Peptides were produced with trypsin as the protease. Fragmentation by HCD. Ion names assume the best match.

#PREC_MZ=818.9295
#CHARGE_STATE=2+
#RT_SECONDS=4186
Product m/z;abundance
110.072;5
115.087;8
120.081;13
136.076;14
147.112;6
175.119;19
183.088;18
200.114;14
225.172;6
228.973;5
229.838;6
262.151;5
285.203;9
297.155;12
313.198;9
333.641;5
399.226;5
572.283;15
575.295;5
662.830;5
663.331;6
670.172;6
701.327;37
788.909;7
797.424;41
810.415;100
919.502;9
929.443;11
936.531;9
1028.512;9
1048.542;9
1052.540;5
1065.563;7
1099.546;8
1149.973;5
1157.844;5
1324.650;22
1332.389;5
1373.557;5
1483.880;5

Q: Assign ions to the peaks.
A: imm F 120.081, imm Y 136.076, y1 175.119, b1 200.114, y2 262.151, a2 285.203, internal PQA 297.155, b2 313.198, internal AVID 399.226, y4 572.283, y11(2+) 662.830, y11(2+) 13C 663.331, y5 701.327, parent-NH3(2+) 810.415, b8-NH3 919.502, y7 929.443, b8 936.531, y8 1028.512, b9-NH3 1048.542, b9 1065.563, y9 1099.546, y11 1324.650

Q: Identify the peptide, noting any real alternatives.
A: (carb)-RIPQAVIDEFYSR - 0.99

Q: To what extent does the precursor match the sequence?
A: Calculation gives m/z 818.9257, hence an error of +4.6 ppm.

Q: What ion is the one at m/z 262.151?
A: That's y2 at m/z 262.151, in other words the last 2 residues (SR), charge 1+.